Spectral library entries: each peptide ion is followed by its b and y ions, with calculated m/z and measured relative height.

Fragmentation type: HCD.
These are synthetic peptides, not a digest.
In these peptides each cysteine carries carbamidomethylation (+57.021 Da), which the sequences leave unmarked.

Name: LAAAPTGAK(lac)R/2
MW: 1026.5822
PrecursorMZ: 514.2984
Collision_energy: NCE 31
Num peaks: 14
175.119 735 y1
185.128 460 b2
256.166 612 b3
302.674 10 y5^2+
327.203 59 b4
351.201 412 y6^2+
375.235 149 y2
446.272 17 y3
503.294 416 y4
604.341 90 y5
701.394 999 y6
772.431 100 y7
843.468 367 y8
914.505 29 y9

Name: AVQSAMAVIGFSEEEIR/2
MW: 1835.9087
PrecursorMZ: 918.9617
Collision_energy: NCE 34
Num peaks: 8
171.113 87 b2
175.119 999 y1
288.203 148 y2
417.246 92 y3
457.241 64 b5
909.431 68 y7
1079.537 82 y9
1662.804 231 b16

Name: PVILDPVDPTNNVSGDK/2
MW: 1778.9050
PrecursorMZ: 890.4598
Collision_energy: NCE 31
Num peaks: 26
147.113 38 y1
197.128 999 b2
262.140 44 y2
310.213 549 b3
319.161 17 y3
406.193 74 y4
423.297 78 b4
466.228 18 y9^2+
505.262 7 y5
538.324 331 b5
619.305 25 y6
621.802 68 y12^2+
679.315 36 y13^2+
733.348 43 y7
734.445 6 b7
834.395 5 y8
849.472 27 b8
931.448 534 y9
1046.475 97 y10
1047.572 3 b10
1145.543 31 y11
1161.615 1 b11
1242.596 503 y12
1357.623 148 y13
1470.707 73 y14
1583.791 28 y15

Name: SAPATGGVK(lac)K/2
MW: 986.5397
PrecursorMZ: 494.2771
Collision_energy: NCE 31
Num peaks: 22
147.113 88 y1
159.076 132 b2
256.129 28 b3
327.166 21 b4
331.198 10 y6^2+
347.229 95 y2
366.716 3 y7^2+
415.243 999 y8^2+
421.224 1 b9^2+
428.214 2 b5
446.297 16 y3
450.761 21 y9^2+
485.235 10 b6
503.319 45 y4
542.257 1 b7
560.340 183 y5
641.325 2 b8
661.388 456 y6
732.425 251 y7
829.478 197 y8
841.441 1 b9
900.515 3 y9

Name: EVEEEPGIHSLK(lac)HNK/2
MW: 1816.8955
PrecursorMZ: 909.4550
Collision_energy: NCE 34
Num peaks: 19
147.113 74 y1
229.118 343 b2
261.156 267 y2
358.161 264 b3
398.215 215 y3
468.257 65 y7^2+
487.203 144 b4
598.331 214 y4
601.836 594 y10^2+
616.246 104 b5
666.357 67 y11^2+
711.415 90 y5
798.447 393 y6
935.506 500 y7
1105.611 161 y9
1202.664 999 y10
1420.695 75 b12
1460.749 101 y12
1589.792 79 y13

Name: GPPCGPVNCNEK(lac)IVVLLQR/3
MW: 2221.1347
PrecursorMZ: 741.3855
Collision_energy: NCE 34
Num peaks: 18
155.081 106 b2
175.119 200 y1
252.134 182 b3
303.178 135 y2
412.165 26 b4
416.262 220 y3
469.186 117 b5
529.346 424 y4
628.414 604 y5
665.308 52 b7
727.482 999 y6
779.350 19 b8
840.567 634 y7
905.996 8 y15^2+
1040.683 213 y8
1053.424 41 b10
1169.725 54 y9
1283.768 38 y10

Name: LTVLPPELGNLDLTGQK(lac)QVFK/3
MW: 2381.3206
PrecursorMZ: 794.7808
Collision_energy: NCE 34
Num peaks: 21
147.113 292 y1
197.128 353 y3^2+
215.139 251 b2
261.158 999 y4^2+
294.181 308 y2
314.207 316 b3
393.250 136 y3
427.292 76 b4
504.280 106 y8^2+
521.308 100 y4
721.424 114 y5
750.440 37 b7
849.483 53 y6
906.504 415 y7
929.999 37 y16^2+
978.525 483 y17^2+
1007.552 372 y8
1034.588 38 b10
1120.636 162 y9
1235.663 181 y10
1519.812 42 y13

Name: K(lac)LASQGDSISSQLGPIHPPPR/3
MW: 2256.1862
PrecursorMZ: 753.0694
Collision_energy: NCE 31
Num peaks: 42
175.119 99 y1
185.116 29 y3^2+
233.642 6 y4^2+
272.172 38 y2
302.172 39 y5^2+
314.207 294 b2
329.182 22 b6^2+
369.224 167 y3
385.245 375 b3
407.240 31 y7^2+
435.751 58 y8^2+
466.277 999 y4
486.753 13 b9^2+
492.293 25 y9^2+
530.269 31 b10^2+
599.838 21 y11^2+
600.335 63 b5
603.336 165 y5
637.815 12 b12^2+
643.354 41 y12^2+
694.357 14 b13^2+
699.896 6 y13^2+
743.412 116 y14^2+
772.384 7 b7
800.926 72 y15^2+
813.473 141 y7
829.436 118 y16^2+
859.416 29 b8
870.494 154 y8
893.466 110 y17^2+
896.465 21 b17^2+
936.982 245 y18^2+
972.500 334 b9
972.500 334 y19^2+
983.578 186 y9
1029.042 43 y20^2+
1059.532 18 b10
1111.637 15 y10
1198.669 40 y11
1285.701 201 y12
1398.785 14 y13
1600.844 3 y15

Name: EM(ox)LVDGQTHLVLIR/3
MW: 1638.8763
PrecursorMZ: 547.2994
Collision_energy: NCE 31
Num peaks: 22
175.119 323 y1
277.085 165 b2
288.203 116 y2
375.753 93 y6^2+
390.169 22 b3
401.287 200 y3
426.277 140 y7^2+
490.306 32 y8^2+
500.355 252 y4
518.817 358 y9^2+
570.771 37 b10^2+
576.330 999 y10^2+
604.265 82 b5
613.440 309 y5
620.306 137 b11^2+
625.864 739 y11^2+
682.406 331 y12^2+
750.498 179 y6
789.345 6 b7
851.546 117 y7
1036.626 44 y9
1151.653 103 y10

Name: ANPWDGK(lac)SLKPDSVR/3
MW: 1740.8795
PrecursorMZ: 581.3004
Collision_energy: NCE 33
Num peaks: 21
175.119 253 y1
186.087 265 b2
274.187 29 y2
287.153 69 y5^2+
351.201 271 y6^2+
361.219 271 y3
451.259 49 y8^2+
476.246 36 y4
521.254 79 b9^2+
551.317 54 y9^2+
573.299 999 y5
579.828 398 y10^2+
637.341 788 y11^2+
701.394 268 y6
730.381 710 y12^2+
778.907 710 y13^2+
814.478 138 y7
901.510 368 y8
1101.626 39 y9
1158.648 157 y10
1273.675 185 y11

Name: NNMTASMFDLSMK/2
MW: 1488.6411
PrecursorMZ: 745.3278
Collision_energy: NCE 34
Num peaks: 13
147.113 530 y1
229.093 999 b2
278.153 90 y2
360.134 231 b3
365.185 284 y3
478.269 416 y4
593.296 202 y5
740.365 275 y6
871.405 212 y7
958.437 443 y8
1029.474 429 y9
1130.522 517 y10
1261.562 256 y11

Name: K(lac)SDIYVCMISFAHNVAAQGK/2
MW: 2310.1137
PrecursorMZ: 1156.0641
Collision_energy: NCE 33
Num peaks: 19
147.113 47 y1
204.134 117 y2
288.155 231 b2
332.193 130 y3
403.182 999 b3
403.230 148 y4
474.267 193 y5
516.266 237 b4
573.336 46 y6
679.330 159 b5
687.378 197 y7
778.398 72 b6
824.437 272 y8
895.474 190 y9
954.953 52 b16^2+
1042.543 121 y10
1129.575 433 y11
1242.659 166 y12
1373.699 129 y13